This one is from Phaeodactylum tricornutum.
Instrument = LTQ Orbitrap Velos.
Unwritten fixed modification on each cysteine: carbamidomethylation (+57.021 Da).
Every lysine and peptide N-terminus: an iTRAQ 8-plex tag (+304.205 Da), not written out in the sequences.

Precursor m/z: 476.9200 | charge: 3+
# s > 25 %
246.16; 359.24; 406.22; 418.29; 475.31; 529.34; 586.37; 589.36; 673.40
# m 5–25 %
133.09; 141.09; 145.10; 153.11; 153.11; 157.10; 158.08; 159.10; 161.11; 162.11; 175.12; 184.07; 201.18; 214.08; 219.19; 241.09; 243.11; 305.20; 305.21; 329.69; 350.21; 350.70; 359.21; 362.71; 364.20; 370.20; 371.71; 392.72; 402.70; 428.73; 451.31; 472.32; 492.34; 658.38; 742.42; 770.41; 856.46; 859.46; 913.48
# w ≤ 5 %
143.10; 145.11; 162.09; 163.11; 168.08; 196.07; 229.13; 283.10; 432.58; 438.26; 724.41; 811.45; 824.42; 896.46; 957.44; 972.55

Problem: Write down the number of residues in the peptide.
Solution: Residues: 11.

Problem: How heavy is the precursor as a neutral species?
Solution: 1427.738 Da = 3 × (m/z − 1.00728).

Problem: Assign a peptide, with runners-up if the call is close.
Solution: LGNS[Phospho]SGGLLAR
Posterior probability: 0.98

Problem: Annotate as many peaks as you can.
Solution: 175.12 y1; 229.13 y2-NH3; 246.16 y2; 305.21 cleaved tag; 359.24 y3; 371.71 y8-H3PO4++; 418.29 b1; 428.73 y9-H3PO4++; 472.32 y4; 475.31 b2; 529.34 y5; 586.37 y6; 589.36 b3; 658.38 b4-H3PO4; 673.40 y7; 742.42 y8-H3PO4; 856.46 y9-H3PO4; 859.46 b7-H3PO4; 913.48 y10-H3PO4; 972.55 b8-H3PO4

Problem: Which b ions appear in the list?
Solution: b1, b2 and b3.

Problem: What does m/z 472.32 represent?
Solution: The peak at m/z 472.32 is assigned to y4, which represents the last 4 residues (LLAR), charge 1+.